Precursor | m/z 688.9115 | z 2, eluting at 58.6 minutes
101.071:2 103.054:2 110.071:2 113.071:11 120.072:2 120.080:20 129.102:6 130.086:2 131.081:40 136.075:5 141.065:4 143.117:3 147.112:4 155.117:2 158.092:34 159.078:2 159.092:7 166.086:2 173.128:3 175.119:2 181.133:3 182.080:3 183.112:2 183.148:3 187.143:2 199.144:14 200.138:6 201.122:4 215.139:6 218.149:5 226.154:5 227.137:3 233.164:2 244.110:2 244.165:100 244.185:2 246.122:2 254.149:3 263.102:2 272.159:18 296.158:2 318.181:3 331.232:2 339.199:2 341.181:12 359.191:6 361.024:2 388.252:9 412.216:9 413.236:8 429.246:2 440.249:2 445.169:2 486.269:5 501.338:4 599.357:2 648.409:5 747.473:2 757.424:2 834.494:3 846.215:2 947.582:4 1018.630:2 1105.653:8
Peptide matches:
#1 (+57.02)-TISALSVFLGLAK, high
Mods: carbamidomethylation on the N-terminus | Formula: C64H109N15O18 | Precursor error: +0.7 ppm | Explained intensity: 64% | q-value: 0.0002 | Observed mass: 1375.808 Da | Stretches of unproven order: none
Fragment matches: [(147.112, "y1"), (218.149, "y2"), (331.232, "y3"), (388.252, "y4"), (501.338, "y5"), (648.409, "y6"), (747.473, "y7"), (834.494, "y8"), (947.582, "y9"), (1018.630, "y10"), (1105.653, "y11"), (159.078, "b1"), (272.159, "b2"), (359.191, "b3"), (129.102, "y1-H2O"), (130.086, "y1-NH3"), (200.138, "y2-H2O"), (201.122, "y2-NH3"), (254.149, "b2-H2O"), (341.181, "b3-H2O"), (412.216, "b4-H2O"), (131.081, "a1"), (244.165, "a2"), (318.181, "internal FLG"), (120.080, "immonium F")]

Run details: Sample details: genotype: wild type. Proteins were cut into peptides with trypsin. Fragmentation was done with HCD.